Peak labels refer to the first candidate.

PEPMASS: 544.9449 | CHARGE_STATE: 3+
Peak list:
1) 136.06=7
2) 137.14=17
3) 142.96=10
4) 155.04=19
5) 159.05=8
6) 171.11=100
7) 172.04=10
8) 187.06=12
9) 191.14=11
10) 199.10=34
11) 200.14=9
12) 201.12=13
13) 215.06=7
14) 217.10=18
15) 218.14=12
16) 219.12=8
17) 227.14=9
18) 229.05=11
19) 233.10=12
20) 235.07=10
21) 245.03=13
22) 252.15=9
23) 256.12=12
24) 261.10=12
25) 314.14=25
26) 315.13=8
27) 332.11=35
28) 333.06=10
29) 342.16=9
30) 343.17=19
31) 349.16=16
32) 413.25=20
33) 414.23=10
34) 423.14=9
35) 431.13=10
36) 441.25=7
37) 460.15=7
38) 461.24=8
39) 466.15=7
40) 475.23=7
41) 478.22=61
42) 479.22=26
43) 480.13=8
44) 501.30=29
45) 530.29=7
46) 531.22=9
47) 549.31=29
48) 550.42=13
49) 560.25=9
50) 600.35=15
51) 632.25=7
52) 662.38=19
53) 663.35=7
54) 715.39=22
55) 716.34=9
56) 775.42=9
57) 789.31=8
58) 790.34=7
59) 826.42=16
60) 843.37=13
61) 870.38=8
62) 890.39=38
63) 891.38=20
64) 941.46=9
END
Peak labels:
155.04 y1
256.12 y2
343.17 y3
414.23 y4
501.30 y5
600.35 y6
715.39 y7
843.37 y8
199.10 b2
530.29 b5
137.14 y1-H2O
826.42 y8-NH3
171.11 a2
716.34 y7 isotope
Possible identities: {"VVSEDFLQDVSASTK(+8.01)": "99%"}
Modifications: a heavy SILAC label on K15
Elemental formula: C64[13C]6H113N15[15N]2O27
Bonds covered: 10 of 14
From protein: Poly [ADP-ribose] polymerase 1 (PARP1, P09874)
Neutral mass: 1631.813 Da
Stretches of unproven order: S3-D5, F6-L7

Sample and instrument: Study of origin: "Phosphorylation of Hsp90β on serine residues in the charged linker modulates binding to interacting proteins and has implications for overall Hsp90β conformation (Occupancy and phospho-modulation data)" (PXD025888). The sample was obtained from Homo sapiens. These spectra were measured on Orbitrap Fusion. Fragment tolerance: 0.5 m/z.